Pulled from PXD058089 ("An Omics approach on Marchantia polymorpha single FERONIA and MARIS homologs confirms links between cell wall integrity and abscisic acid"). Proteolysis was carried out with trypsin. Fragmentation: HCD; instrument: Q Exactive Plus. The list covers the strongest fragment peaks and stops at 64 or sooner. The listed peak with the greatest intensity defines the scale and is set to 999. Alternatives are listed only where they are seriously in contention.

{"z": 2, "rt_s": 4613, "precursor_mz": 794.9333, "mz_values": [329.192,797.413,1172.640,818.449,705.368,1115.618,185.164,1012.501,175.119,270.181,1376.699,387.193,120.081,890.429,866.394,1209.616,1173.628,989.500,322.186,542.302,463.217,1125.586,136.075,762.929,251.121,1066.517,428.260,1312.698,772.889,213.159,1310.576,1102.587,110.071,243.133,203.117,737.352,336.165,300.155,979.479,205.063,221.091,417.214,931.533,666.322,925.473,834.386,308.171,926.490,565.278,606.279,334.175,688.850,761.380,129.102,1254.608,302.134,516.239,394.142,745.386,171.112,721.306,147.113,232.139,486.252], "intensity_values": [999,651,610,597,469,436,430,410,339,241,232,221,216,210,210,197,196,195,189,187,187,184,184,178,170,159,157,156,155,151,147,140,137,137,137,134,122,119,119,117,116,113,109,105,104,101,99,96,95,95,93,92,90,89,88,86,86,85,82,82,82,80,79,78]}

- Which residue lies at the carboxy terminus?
  Residue: arginine (R).

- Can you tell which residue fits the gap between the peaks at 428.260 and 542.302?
  The spacing of 114.042 matches asparagine (N), whose residue mass is 114.043.

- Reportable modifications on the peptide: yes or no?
  Yes, list oxidation on M4.

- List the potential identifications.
  VIGM(+15.99)GPSIIYNVPGR
Confidence in the match: 0.99
Other candidates: nothing close

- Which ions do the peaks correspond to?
  Y immonium 136.075; IG internal 171.112; y1 175.119; a2 185.164; GM(+15.99) internal 205.063; b2 213.159; y2 232.139; b3 270.181; y3 329.192; b4 417.214; y4 428.260; y5 542.302; y13^2+ 688.850; y6 705.368; p-CH4SO^2+ 762.929; y7 818.449; y8 931.533; y10 1115.618; y11 1172.640; y13-CH4SO 1312.698; y13 1376.699

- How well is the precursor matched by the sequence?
  Error in ppm: +4.9 (calculated m/z 794.9294).